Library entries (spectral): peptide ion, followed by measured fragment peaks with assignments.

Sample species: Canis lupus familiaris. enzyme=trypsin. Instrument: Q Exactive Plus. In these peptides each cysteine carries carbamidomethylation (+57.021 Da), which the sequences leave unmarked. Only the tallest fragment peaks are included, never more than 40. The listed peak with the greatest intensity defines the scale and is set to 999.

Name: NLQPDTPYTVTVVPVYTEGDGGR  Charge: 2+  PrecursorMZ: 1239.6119
175.12	37	y1
200.14	202	a2
213.09	47	int(PD)
228.13	136	b2
233.13	44	?
289.16	320	y3
314.13	209	int(PDT)
344.16	102	int(TPY-H2O)
356.19	229	b3
362.17	58	int(TPY)
425.17	36	?
443.23	54	?
461.21	85	y5
544.28	58	?
546.25	38	?
562.29	33	int(PYTVT)
574.25	63	int(PDTPY)
643.35	50	?
657.29	81	?
669.32	41	b6
691.30	47	y7
756.35	76	?
774.36	37	?
854.37	37	y8
857.40	33	?
938.46	35	?
956.48	32	?
1050.48	999	y10
1073.54	34	?
1117.04	60	y21-H2O²⁺
1149.55	332	y11
1248.63	123	y12
1349.67	364	y13
1448.74	151	y14
1549.78	156	y15
1712.86	32	y16
1809.90	434	y17
1867.94	33	?
1910.95	80	y18
2123.04	253	y20
Probability: 0.99

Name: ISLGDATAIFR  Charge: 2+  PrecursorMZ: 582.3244
84.08	16	?
86.10	999	imm. L/I
87.06	11	?
112.09	12	imm. R-NH3
120.08	45	imm. F
136.08	17	?
143.12	15	int(LG-CO)
147.11	35	?
171.11	30	int(LG)
173.13	294	a2
175.12	85	y1
201.12	181	b2
218.15	13	?
258.14	16	int(SLG)
286.14	37	int(LGD)
294.18	14	?
296.20	25	b3-H2O
322.19	36	y2
369.18	11	?
398.17	18	?
409.04	12	?
416.18	13	?
435.27	23	y3
506.31	61	y4
529.26	13	?
565.33	16	?
607.36	90	y5
678.39	203	y6
793.42	84	y7
850.44	344	y8
963.53	139	y9
1050.56	177	y10
1092.58	12	?
Probability: 0.99

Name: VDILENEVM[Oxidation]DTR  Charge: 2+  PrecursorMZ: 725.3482
101.07	198	?
102.06	131	imm. E
110.07	130	?
120.08	247	?
129.10	178	?
133.04	95	?
147.11	112	?
155.08	103	?
169.13	89	?
175.12	265	y1
187.11	161	a2
199.18	212	int(IL-CO)
201.12	221	int(DI-CO)
215.10	558	b2
215.14	117	?
227.18	131	int(IL)
229.12	155	int(DI)
243.13	191	int(LE)
261.97	96	?
270.11	246	?
276.17	999	y2
286.17	114	?
300.19	118	a3
328.19	536	b3
342.20	103	int(DIL)
355.20	108	?
383.20	96	?
391.19	121	y3
440.22	93	?
538.23	135	y4
573.30	172	y5-CH4SO
637.30	200	y5
702.35	107	y6-CH4SO
816.38	486	y7-CH4SO
880.38	373	y7
945.43	638	y8-CH4SO
1009.43	407	y8
1058.51	371	y9-CH4SO
1084.65	96	?
1122.51	194	y9
Probability: 0.99